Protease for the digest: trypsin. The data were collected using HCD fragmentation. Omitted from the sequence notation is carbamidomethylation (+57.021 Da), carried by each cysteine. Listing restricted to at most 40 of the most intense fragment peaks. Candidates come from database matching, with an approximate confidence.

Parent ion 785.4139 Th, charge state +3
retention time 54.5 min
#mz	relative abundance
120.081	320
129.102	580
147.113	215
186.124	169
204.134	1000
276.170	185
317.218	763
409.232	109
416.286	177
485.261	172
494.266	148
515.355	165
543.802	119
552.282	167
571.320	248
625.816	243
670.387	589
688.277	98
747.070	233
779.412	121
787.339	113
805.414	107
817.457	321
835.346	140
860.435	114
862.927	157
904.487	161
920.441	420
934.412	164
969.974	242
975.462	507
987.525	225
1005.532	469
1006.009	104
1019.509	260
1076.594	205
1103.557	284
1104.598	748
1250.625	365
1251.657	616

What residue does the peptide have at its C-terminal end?
Lysine, symbol K.

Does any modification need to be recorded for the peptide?
No, nothing to report.

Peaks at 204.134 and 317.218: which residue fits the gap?
The gap comes to 113.084. The residue that fits is leucine or isoleucine (L/I), residue mass 113.084.

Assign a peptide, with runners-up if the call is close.
DRVTVVFSTVFKDDDDVVIGK
Certainty: 99%

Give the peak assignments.
imm(F) 120.081; y1-H2O 129.102; y1 147.113; y2-H2O 186.124; y2 204.134; internal FK 276.170; y3 317.218; b7²⁺ 409.232; y4 416.286; b9-H2O²⁺ 494.266; y5 515.355; b10-H2O²⁺ 543.802; y10²⁺ 552.282; b5 571.320; y11²⁺ 625.816; b6 670.387; y20³⁺ 747.070; prec-H2O³⁺ 779.412; b14²⁺ 805.414; b7 817.457; y8 860.435; b15²⁺ 862.927; b8 904.487; b16²⁺ 920.441; b17²⁺ 969.974; y9 975.462; b9-H2O 987.525; b9 1005.532; b18²⁺ 1019.509; y10 1103.557; b10 1104.598; y11 1250.625